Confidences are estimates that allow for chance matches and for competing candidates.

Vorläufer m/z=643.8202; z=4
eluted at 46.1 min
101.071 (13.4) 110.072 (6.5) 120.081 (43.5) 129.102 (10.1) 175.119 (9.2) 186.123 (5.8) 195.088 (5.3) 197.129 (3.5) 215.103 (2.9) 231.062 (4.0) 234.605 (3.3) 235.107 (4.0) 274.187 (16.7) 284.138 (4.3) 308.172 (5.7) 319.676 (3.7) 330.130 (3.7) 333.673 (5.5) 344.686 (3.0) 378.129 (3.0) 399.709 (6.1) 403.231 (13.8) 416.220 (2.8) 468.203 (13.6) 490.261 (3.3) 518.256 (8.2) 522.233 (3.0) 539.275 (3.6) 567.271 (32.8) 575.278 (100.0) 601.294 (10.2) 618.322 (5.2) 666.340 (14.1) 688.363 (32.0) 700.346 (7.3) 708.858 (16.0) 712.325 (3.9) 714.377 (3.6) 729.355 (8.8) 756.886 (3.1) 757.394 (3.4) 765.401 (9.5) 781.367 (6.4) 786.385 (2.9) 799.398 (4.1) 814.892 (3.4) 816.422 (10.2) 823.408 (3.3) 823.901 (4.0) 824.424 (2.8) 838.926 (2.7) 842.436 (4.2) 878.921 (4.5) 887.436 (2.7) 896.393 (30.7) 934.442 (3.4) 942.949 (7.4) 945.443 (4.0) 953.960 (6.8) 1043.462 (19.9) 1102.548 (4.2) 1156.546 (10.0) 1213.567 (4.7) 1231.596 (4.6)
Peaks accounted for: y5 575.28, imm. F 120.08, b5 567.27, y6 688.36, b8 896.39, b9 1043.46, y2 274.19, y13^2 708.86, b6 666.34, y3 403.23, b4 468.20, imm. Q 101.07, y7 816.42, b10 1156.55, y14^2 765.40, y1 175.12, y4 518.26, b17^2 942.95, y13-17^2 700.35, y17^2 953.96, imm. H 110.07, b7 781.37, y7-18^2 399.71, int(GK) 186.12, b3 308.17, b6^2 333.67, b2 195.09, b11 1213.57, y11 1231.60, b16^2 878.92, b5^2 284.14, y10 1102.55, y7-17 799.40, y17-17^2 945.44, int(DD) 231.06, int(VDD) 330.13, a5 539.28, b17-17^2 934.44, b15^2 814.89, y14-17^2+i 757.39, b4^2 234.61, y14-17^2 756.89, b9^2 522.23, y6^2 344.69, int(DDF) 378.13, int(VD) 215.10, b14^2 786.39, y15^2 838.93, y16-18^2 887.44
Peptide call: HGIC(cam)VVDDFLGKETGQQIGDEVR
Confidence in the match: 99%
Modifications: carbamidomethylation on C4 | Precursor mass error: +5.0 ppm | Explained intensity: 88% | Bonds covered: 21 of 22 | Protein match: Egl nine homolog 1 (EGLN1, Q9GZT9) | Location: 205-227 | Protein's organism: Homo sapiens

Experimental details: Derived from Homo sapiens. Recorded for this sample: strain: HEK293T; medium: DMEM with 10% fetal calf serum and 2 mM glutamine; method: Q Exactive, HCD, label-free. Proteolysis: trypsin. The method of fragmentation was HCD.